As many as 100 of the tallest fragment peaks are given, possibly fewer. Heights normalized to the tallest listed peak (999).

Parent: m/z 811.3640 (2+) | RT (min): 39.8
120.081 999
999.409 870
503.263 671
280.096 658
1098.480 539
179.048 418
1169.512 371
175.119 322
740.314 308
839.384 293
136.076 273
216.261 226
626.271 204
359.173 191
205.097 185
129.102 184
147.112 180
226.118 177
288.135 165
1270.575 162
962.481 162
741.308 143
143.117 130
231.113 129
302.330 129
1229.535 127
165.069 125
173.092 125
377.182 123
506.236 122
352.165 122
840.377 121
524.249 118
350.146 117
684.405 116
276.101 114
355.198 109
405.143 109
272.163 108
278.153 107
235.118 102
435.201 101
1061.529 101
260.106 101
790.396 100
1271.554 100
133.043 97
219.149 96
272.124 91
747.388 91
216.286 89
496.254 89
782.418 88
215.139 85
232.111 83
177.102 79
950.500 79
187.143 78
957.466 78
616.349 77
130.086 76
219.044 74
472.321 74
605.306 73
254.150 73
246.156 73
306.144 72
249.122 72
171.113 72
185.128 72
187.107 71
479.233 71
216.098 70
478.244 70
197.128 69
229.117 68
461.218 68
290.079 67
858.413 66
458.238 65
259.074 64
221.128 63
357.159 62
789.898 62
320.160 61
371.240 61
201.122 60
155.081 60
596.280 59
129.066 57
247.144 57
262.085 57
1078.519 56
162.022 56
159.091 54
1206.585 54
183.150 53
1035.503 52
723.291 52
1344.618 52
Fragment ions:
  175.119 y1
  246.156 y2
  626.271 y5
  740.314 y6
  839.384 y7
  999.409 y8
  1098.480 y9
  1169.512 y10
  1270.575 y11
  205.097 b2
  352.165 b3
  524.249 b5
  723.291 y6-NH3
  435.201 b4-H2O
  506.236 b5-H2O
  605.306 b6-H2O
  177.102 a2
  496.254 a5
  254.150 internal TAV-H2O
  272.163 internal TAV
  288.135 internal GFT-H2O
  306.144 internal GFT
  320.160 internal FTA
  359.173 internal VC[Carbamidomethyl]V
  377.182 internal GFTA
  120.081 imm(F)
  133.043 imm(C(cam))
  136.076 imm(Y)
Candidate sequences: {"FGFTAVC[Carbamidomethyl]VNGC[Carbamidomethyl]YAR": 0.99}
PTMs: carbamidomethylation on C7 and carbamidomethylation on C11
Elemental formula: C71H104N20O20S2
Calculated mass: 1620.7177 Da
Explained intensity: 44%
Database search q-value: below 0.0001
Order not fixed by the main ion series: F1-G2, G10-Y12

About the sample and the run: Sample species: Giardia duodenalis assemblage B. The digesting enzyme was trypsin. Which instrument and fragmentation? Q Exactive HF and HCD.